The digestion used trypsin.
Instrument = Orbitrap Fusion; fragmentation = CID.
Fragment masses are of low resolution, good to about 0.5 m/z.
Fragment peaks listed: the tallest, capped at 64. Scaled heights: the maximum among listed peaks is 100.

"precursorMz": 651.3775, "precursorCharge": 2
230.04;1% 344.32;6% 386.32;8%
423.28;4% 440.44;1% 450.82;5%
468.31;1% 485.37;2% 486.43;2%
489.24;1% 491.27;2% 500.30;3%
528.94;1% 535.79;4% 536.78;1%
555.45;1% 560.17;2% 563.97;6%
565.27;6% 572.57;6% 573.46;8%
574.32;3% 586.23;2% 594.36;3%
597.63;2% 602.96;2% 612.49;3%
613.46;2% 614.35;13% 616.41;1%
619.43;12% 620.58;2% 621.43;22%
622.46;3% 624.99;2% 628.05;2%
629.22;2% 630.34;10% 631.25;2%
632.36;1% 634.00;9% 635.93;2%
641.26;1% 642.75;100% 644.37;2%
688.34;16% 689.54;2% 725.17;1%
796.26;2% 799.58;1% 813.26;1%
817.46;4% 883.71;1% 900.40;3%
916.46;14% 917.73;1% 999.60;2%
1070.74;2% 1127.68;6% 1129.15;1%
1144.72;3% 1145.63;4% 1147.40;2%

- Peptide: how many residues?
  Residues: 11.

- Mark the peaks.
  - y8, 688.34
- y9 +E, 817.46
- y10 +V, 916.46
- b1 +[TMT6plex]-R, 386.32
- b2 +V, 485.37
- b3 +E, 614.35
- b7, 900.40
- b8 +V, 999.60
- b8^2, 500.30
- b10 +AG, 1127.68
- prec-H2O^2, 642.75
- y8+i, 689.54

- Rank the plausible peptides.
  [TMT6plex]-RVEGAASVAGR (99%)

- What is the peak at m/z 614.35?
  Ion: b3. m/z: 614.35. Corresponds to the first 3 residues (RVE), charge 1+.

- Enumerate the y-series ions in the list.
  y8, y9 and y10.